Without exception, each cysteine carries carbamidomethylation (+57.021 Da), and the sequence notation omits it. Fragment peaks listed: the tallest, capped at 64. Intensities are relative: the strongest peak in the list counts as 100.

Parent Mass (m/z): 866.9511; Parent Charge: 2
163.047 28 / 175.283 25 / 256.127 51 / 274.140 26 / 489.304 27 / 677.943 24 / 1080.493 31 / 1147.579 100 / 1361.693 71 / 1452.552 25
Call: TATVNVSLEEEATQLK
Certainty: tentative, 60%
Measured neutral mass: 1731.888 Da
Fragment annotation: 256.127: b3-H2O; 274.140: b3; 489.304: y4; 1147.579: y10

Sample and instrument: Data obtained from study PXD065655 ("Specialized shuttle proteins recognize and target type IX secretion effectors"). The biological source of the sample is Flavobacterium johnsoniae. Sample details: strain: CJ1827 (streptomycin-resistant derivative of ATCC 17061); material: cell lysate; medium: Casitone Yeast Extract (CYE); extract: anti-GFP co-immunoprecipitation after DSSO cross-linking. enzyme=trypsin. Spectra from Q Exactive Plus. Where isotope peaks gave a fragment's charge, it was converted to its singly charged m/z.